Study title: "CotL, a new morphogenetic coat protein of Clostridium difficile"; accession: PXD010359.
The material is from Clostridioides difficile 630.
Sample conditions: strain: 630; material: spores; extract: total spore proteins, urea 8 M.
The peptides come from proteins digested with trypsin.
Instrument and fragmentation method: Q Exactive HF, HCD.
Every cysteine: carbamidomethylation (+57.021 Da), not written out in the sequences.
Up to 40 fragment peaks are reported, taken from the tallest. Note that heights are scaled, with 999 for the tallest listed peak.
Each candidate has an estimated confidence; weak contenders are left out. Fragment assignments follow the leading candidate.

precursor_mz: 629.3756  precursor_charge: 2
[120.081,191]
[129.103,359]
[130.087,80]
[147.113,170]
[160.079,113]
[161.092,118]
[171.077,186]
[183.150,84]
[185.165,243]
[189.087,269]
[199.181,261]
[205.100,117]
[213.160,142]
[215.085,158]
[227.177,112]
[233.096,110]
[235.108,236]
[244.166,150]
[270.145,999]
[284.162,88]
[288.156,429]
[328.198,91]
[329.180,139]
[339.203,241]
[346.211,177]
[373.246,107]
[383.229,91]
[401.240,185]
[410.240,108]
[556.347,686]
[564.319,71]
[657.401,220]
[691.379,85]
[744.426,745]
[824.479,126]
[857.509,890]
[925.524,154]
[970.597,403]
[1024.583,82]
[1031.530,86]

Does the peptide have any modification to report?
No, there is none to report.

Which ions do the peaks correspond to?
270.145 -> b(3)-H2O | 857.509 -> y(8) | 744.426 -> y(7) | 556.347 -> y(5) | 288.156 -> b(3) | 970.597 -> y(9) | 129.103 -> y(1)-H2O | 189.087 -> b(2) | 199.181 -> IL-CO internal | 185.165 -> VI-CO internal | 339.203 -> PIQ internal | 657.401 -> y(6) | 171.077 -> b(2)-H2O | 401.240 -> b(4) | 346.211 -> y(3) | 147.113 -> y(1) | 213.160 -> VI internal | 329.180 -> y(3)-NH3 | 161.092 -> a(2) | 227.177 -> IL internal | 410.240 -> PIQA internal | 373.246 -> a(4) | 328.198 -> y(3)-H2O | 383.229 -> b(4)-H2O | 130.087 -> y(1)-NH3

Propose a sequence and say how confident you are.
TSVILSTPIQAK, 99%